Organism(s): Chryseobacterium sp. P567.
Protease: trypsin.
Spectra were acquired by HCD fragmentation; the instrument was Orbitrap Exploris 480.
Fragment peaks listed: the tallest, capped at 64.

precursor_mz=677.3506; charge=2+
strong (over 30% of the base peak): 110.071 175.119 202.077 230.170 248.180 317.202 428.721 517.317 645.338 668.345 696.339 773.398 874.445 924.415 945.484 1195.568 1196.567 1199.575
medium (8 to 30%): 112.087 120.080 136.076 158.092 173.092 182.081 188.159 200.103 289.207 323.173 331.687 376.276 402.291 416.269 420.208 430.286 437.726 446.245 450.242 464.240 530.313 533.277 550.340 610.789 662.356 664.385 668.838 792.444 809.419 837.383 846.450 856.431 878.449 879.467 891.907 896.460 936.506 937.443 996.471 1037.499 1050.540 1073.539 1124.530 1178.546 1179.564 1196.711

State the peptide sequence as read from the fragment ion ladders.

The precursor is at m/z 677.3506, its charge is 2+, and its neutral mass is 1352.687 Da.

y-ion series, C-terminus onward, starting at 19.018 (water plus a proton):
y1 175.119: +156.101 = R
y ion 837.383: +662.264 = an open gap
y ion 924.415: +87.032 = S
y ion 1037.499: +113.084 = L/I
From the end of the y ladder to the whole peptide (MH+): 316.19 = S with the terminal +229.16

For the b series, read from the N-terminus and start from a proton (1.007):
b1 317.202: +316.195 = S with the terminal +229.16
b2 430.286: +113.084 = L/I
b3 517.317: +87.031 = S
b4 664.385: +147.068 = F
b5 792.444: +128.059 = Q
b6 879.467: +87.023 = S
b7 936.506: +57.039 = G
b8 1050.540: +114.034 = N
The gap from the last b ion to the whole peptide (MH+, less water) is 285.14, which corresponds to a gap that fits E + R, or V + W (order open)

Joining the ladders at b 1050.540 and y 175.119: 129.04 = E

Peptide: (tmt)-SLSFQSGNER | calculated mass: 1352.689 Da. The steps do not tell L from I, so the letters chosen there are not shown by the ladders.

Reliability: firm
Interpreted peaks: 230.170: cleaved tag, 175.119: y1, 317.202: b1, 668.345: p-H2O²⁺, 517.317: b3, 924.415: y8, 664.385: b4, 430.286: b2, 1037.499: y9, 792.444: b5, 120.080: immonium F, 668.838: p-NH3²⁺, 1050.540: b8, 837.383: y7, 936.506: b7, 158.092: y1-NH3, 402.291: a2, 289.207: a1, 112.087: immonium R-NH3, 879.467: b6